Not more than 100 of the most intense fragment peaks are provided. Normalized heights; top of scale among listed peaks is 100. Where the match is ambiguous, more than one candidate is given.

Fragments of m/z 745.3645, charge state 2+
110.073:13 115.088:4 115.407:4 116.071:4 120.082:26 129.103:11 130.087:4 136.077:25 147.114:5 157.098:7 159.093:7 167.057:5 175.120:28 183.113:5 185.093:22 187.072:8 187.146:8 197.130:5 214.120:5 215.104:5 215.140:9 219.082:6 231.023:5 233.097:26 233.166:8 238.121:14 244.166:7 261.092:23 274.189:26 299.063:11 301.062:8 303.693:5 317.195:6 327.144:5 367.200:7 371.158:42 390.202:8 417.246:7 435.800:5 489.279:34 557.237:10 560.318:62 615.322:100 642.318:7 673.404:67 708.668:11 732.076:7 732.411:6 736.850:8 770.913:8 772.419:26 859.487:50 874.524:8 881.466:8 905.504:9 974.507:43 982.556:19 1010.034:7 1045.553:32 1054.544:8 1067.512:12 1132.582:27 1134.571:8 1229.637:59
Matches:
* MEPSADWLATAAAR [firm]
Chemical formula: C64H100N18O21S; Theoretical neutral mass: 1488.7031 Da; Precursor error: +7.6 ppm; Matched intensity: 63%; Protein match: Cyclin-dependent kinase inhibitor 2A (CDKN2A, P42771); Location: 9-22; Measured neutral mass: 1488.714 Da; Residues the ladder does not order: M1-E2, T10-A11
Fragment matches:
  175.120 y1 +R
  317.195 y3 +AA
  489.279 y5 +TA
  560.318 y6 +A
  673.404 y7 +L
  859.487 y8 +W
  974.507 y9 +D
  1045.553 y10 +A
  1132.582 y11 +S
  1229.637 y12 +P
  615.322 y12++
  261.092 b2 +ME
  233.097 a2
  736.850 prec-NH3++
  157.098 int PS-CO
  185.093 int PS
  187.072 int AD
  214.120 int AAA
  371.158 int PSAD
  557.237 int PSADW
  159.093 immonium W

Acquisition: This one is from Homo sapiens. Spectra were acquired by HCD fragmentation.